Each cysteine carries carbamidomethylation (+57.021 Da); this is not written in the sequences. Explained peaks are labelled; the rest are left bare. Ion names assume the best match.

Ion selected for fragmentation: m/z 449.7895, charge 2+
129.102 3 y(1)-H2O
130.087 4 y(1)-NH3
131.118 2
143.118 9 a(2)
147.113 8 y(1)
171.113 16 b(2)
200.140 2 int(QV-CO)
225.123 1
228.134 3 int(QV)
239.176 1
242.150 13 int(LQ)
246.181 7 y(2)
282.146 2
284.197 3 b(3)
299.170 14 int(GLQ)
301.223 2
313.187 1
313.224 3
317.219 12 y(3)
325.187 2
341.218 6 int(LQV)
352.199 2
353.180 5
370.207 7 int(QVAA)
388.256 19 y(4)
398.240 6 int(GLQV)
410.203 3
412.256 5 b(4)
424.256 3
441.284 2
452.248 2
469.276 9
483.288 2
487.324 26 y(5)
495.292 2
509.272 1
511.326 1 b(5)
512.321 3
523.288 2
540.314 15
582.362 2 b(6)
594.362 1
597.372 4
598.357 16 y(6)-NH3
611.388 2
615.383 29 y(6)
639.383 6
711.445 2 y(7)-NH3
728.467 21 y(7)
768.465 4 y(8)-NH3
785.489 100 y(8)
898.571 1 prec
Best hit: IGLQVAAVK, confident, 99%
Mass error: -0.3 ppm; Intensity explained: 81%; Observed mass: 897.564 Da; Order taken from the database: none

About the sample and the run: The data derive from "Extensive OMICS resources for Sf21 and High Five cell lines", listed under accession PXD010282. The study covers Spodoptera frugiperda and Trichoplusia ni. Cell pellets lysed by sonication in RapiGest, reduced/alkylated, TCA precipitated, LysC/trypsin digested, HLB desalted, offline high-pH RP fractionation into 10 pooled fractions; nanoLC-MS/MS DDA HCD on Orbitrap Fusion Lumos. Conditions of this sample: strain: High Five; material: cells; extract: tryptic peptides, high pH reversed-phase prefractionated; method: MaxQuant Andromeda peak list, HCD FTMS. Digestion protease: trypsin. These are deconvoluted peaks, so an ion of higher charge, the precursor included, can appear at its 1+ m/z.